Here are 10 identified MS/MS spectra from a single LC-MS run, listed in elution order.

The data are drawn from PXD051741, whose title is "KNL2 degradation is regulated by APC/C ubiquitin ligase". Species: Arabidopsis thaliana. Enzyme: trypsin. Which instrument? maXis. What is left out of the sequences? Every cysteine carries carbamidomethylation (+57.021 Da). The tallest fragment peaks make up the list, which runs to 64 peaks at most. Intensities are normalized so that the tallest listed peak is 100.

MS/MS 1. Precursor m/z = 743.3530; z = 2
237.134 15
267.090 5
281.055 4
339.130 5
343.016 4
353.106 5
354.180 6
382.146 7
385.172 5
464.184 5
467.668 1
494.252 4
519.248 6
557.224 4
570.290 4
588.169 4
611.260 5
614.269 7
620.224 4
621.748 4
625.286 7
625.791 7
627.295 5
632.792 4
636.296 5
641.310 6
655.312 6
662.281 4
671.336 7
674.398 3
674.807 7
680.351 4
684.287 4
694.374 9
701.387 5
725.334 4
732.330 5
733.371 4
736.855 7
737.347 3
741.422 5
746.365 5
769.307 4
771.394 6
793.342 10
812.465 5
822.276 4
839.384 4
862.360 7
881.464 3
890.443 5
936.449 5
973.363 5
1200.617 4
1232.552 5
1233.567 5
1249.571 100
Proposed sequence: HVPSEQDQSSMLK, 0.90
Modifications: none
Calculated mass: 1484.6929 Da
Neutral mass: 1484.691 Da
Residues whose order the peaks leave open: H1-V2, P3-E5, Q6-D7, Q8-K13
Annotated peaks:
| m/z | ion |
|---|---|
| 936.45 | y8 |
| 1249.57 | y11 |
| 625.29 | y11++ |
| 237.13 | b2 |
| 793.34 | b7 |
| 1232.55 | y11-NH3 |
| 625.79 | y11++ iso1 |

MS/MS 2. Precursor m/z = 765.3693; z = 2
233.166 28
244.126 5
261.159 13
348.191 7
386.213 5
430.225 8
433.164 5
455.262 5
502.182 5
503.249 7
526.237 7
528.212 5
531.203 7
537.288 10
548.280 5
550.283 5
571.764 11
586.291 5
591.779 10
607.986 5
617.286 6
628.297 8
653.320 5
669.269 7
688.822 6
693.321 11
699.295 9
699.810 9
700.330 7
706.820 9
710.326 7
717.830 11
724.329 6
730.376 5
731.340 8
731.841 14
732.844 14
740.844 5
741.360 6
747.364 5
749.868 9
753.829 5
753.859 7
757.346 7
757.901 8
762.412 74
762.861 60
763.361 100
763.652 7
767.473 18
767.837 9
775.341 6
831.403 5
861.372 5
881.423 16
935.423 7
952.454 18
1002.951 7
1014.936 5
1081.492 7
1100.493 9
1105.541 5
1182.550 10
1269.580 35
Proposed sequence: FLSTEASQETTTSK, 0.90
Modifications: none
Calculated mass: 1528.7257 Da
Neutral mass: 1528.724 Da
Residues whose order the peaks leave open: F1-L2, S7-E9, T10-K14
Annotated peaks:
| m/z | ion |
|---|---|
| 537.29 | y5 |
| 881.42 | y8 |
| 952.45 | y9 |
| 1081.49 | y10 |
| 1182.55 | y11 |
| 591.78 | y11++ |
| 1269.58 | y12 |
| 261.16 | b2 |
| 348.19 | b3 |
| 935.42 | y9-NH3 |
| 233.17 | a2 |

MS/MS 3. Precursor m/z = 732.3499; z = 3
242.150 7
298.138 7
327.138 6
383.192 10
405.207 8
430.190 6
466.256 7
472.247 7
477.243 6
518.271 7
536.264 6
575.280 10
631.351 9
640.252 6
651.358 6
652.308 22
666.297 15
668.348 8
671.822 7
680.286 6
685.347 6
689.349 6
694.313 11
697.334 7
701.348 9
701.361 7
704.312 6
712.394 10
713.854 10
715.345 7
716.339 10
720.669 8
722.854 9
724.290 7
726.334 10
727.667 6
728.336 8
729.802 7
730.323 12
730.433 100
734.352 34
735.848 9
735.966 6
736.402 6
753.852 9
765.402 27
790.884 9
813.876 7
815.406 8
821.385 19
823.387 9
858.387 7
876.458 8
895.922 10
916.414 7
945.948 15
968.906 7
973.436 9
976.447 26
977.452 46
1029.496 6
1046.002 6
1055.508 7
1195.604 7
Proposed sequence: LQYFHVEEDRNWNM[Oxidation]GIK, 0.90
Modifications: oxidation on M14
Calculated mass: 2194.0266 Da
Taxon: Arabidopsis thaliana
Neutral mass: 2194.028 Da
Residues whose order the peaks leave open: L1-Q2, F4-H5, D9-N11, W12-K17
Annotated peaks:
| m/z | ion |
|---|---|
| 575.28 | y9++ |
| 704.31 | y11++ |
| 753.85 | y12++ |
| 895.92 | y14++ |
| 977.45 | y15++ |
| 242.15 | b2 |
| 405.21 | b3 |
| 689.35 | b5 |
| 716.34 | b11++ |
| 813.88 | y13-NH3++ |
| 726.33 | p-H2O+++ |

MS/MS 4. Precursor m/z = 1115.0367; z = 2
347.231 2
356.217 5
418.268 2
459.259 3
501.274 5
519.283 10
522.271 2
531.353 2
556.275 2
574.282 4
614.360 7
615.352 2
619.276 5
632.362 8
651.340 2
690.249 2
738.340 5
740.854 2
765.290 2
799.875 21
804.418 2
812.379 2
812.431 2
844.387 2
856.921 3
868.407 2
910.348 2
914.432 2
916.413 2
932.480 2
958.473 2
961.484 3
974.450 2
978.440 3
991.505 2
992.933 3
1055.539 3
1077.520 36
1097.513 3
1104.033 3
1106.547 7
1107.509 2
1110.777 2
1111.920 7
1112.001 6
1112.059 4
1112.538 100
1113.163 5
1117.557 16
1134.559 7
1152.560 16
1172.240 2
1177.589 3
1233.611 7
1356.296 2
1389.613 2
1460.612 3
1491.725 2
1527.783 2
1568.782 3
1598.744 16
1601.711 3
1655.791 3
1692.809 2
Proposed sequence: TSGSQLSSTFGVPEISEGGFNK, 0.90
Modifications: none
Calculated mass: 2228.0597 Da
Neutral mass: 2228.059 Da
Residues whose order the peaks leave open: T1-L6, S7-F10, G11-V12, P13-I15, S16-E17, G18-K22
Annotated peaks:
| m/z | ion |
|---|---|
| 522.27 | y5 |
| 738.34 | y7 |
| 1077.52 | y10 |
| 1233.61 | y12 |
| 1655.79 | y16 |
| 574.28 | b6 |
| 1152.56 | b12 |
| 1491.73 | b15 |
| 556.28 | b6-H2O |
| 978.44 | b10-H2O |
| 1134.56 | b12-H2O |

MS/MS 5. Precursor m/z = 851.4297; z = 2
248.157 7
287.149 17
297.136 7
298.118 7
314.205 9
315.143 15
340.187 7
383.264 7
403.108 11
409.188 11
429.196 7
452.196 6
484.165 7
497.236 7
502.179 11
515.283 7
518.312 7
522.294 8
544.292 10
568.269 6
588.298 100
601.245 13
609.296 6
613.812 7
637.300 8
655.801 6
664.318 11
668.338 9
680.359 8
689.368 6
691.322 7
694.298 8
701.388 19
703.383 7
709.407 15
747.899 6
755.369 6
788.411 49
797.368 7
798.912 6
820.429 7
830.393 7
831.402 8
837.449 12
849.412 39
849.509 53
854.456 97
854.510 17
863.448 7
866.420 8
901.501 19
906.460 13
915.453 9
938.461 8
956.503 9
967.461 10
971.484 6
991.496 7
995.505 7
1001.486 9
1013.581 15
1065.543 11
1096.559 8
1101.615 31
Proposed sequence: VDGDDVSLLSIPDQTK, 0.90
Modifications: none
Calculated mass: 1700.8469 Da
Neutral mass: 1700.845 Da
Residues whose order the peaks leave open: V1-D5, S7-L8, P12-Q14, T15-K16
Annotated peaks:
| m/z | ion |
|---|---|
| 248.16 | y2 |
| 588.30 | y5 |
| 701.39 | y6 |
| 788.41 | y7 |
| 901.50 | y8 |
| 1101.62 | y10 |
| 502.18 | b5 |
| 601.25 | b6 |
| 1001.49 | b10 |
| 484.17 | b5-H2O |
| 1096.56 | b11-H2O |
| 314.21 | int SLL |
| 403.11 | int DGDD |

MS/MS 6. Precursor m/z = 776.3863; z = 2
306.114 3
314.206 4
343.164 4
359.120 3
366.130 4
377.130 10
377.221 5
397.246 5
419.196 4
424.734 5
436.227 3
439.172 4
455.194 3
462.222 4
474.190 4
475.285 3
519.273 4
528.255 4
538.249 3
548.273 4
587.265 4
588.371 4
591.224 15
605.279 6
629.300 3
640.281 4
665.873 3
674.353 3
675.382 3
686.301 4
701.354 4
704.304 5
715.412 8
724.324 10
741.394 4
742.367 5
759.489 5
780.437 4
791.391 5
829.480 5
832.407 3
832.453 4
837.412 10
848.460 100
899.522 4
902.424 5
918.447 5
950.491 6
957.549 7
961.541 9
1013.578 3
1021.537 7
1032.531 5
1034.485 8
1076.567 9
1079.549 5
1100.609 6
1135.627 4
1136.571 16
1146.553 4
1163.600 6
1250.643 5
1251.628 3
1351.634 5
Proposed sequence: DVSSSDIPTLTNFR, 0.99
Modifications: none
Calculated mass: 1550.7577 Da
Neutral mass: 1550.758 Da
Residues whose order the peaks leave open: D1-S3, P8-T11, N12-R14
Annotated peaks:
| m/z | ion |
|---|---|
| 436.23 | y3 |
| 848.46 | y7 |
| 424.73 | y7++ |
| 961.54 | y8 |
| 1076.57 | y9 |
| 1163.60 | y10 |
| 1250.64 | y11 |
| 591.22 | b6 |
| 704.30 | b7 |
| 686.30 | b7-H2O |
| 377.13 | int SSSD |
| 674.35 | int PTLTNF |

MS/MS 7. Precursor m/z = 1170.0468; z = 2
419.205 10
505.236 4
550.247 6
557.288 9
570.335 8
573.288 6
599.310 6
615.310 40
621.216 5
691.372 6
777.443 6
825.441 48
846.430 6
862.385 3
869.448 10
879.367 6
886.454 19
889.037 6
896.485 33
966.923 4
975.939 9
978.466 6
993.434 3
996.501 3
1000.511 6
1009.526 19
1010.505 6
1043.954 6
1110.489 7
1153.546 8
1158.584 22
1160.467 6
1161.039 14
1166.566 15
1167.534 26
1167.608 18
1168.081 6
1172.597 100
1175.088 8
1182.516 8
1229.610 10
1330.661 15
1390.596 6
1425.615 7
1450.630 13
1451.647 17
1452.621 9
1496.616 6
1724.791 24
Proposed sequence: ETQLTCFETAFDAPLPEDVR, 0.90
Modifications: only the fixed ones
Calculated mass: 2338.0787 Da
Neutral mass: 2338.079 Da
Residues whose order the peaks leave open: E1-T5, C6-E8, F11-D12, P14-L15, P16-R20
Annotated peaks:
| m/z | ion |
|---|---|
| 615.31 | y5 |
| 825.44 | y7 |
| 896.49 | y8 |
| 1158.58 | y10 |
| 1229.61 | y11 |
| 1330.66 | y12 |
| 573.29 | b5 |
| 1110.49 | b9 |
| 1724.79 | b15 |
| 862.39 | b7-H2O |
| 1425.62 | b12-H2O |
| 1496.62 | b13-H2O |
| 1161.04 | p-H2O++ |

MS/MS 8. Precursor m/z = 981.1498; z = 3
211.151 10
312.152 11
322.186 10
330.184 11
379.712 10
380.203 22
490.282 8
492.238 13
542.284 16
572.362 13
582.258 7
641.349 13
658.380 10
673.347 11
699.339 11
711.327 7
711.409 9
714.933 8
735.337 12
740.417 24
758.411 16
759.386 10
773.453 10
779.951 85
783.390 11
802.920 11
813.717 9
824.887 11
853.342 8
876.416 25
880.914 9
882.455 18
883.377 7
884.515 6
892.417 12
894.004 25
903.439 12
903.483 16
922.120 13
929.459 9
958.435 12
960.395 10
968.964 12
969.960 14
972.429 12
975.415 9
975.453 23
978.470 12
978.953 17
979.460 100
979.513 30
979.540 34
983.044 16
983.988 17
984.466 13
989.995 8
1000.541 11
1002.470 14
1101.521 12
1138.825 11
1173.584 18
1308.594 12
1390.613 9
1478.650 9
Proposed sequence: VVVEDVVYESAPSNLEDLSTSSDLAFR, 0.90
Modifications: none
Calculated mass: 2940.4240 Da
Neutral mass: 2940.428 Da
Residues whose order the peaks leave open: V1-D5, E9-A11, P12-L18, S19-A25, F26-R27
Annotated peaks:
| m/z | ion |
|---|---|
| 322.19 | y2 |
| 492.24 | y9++ |
| 876.42 | y16++ |
| 1101.52 | y20++ |
| 542.28 | b5 |
| 641.35 | b6 |
| 740.42 | b7 |
| 903.48 | b8 |
| 903.44 | y17-NH3++ |

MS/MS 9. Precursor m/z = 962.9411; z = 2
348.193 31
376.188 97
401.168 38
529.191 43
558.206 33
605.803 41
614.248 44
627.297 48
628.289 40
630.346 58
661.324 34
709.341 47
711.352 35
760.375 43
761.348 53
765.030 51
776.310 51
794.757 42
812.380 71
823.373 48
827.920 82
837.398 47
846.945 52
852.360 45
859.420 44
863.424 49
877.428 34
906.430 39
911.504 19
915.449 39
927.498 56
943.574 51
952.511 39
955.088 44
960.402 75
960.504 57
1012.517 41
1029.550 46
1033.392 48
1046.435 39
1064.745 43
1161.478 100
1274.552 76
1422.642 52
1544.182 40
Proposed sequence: DFIQFLDSM[Oxidation]YMEEIK, 0.90
Modifications: oxidation on M9
Calculated mass: 1923.8634 Da
Neutral mass: 1923.868 Da
Residues whose order the peaks leave open: D1-I3, Q4-F5, S8-M9, Y10-K15
Annotated peaks:
| m/z | ion |
|---|---|
| 812.38 | y6 |
| 1046.44 | y8 |
| 1161.48 | y9 |
| 1274.55 | y10 |
| 376.19 | b3 |
| 823.37 | y13-NH3++ |
| 348.19 | a3 |

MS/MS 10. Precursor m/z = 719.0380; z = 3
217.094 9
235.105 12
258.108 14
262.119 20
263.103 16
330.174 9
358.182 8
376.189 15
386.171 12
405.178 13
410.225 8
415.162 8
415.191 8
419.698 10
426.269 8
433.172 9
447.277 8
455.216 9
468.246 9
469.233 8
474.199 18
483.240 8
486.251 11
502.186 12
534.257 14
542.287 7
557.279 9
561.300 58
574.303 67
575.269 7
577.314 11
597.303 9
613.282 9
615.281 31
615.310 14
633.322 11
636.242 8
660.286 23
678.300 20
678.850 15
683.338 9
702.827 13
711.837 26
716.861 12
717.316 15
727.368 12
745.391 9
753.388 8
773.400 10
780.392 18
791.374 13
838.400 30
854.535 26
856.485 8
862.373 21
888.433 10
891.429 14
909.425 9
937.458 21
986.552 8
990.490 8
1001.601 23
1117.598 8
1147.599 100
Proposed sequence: DFLFGSLEVPLVNM[Oxidation]ETSLK, 0.90
Modifications: oxidation on M14
Calculated mass: 2154.0919 Da
Taxon: Arabidopsis thaliana
Neutral mass: 2154.092 Da
Residues whose order the peaks leave open: D1-F2, F4-L7, P10-L11, N13-M14, E15-K19
Annotated peaks:
| m/z | ion |
|---|---|
| 577.31 | y5 |
| 838.40 | y7 |
| 419.70 | y7++ |
| 937.46 | y8 |
| 469.23 | y8++ |
| 1147.60 | y10 |
| 574.30 | y10++ |
| 263.10 | b2 |
| 376.19 | b3 |
| 780.39 | b7 |
| 909.43 | b8 |
| 986.55 | y9-CH4SO |
| 358.18 | b3-H2O |
| 891.43 | b8-H2O |
| 990.49 | b9-H2O |
| 235.11 | a2 |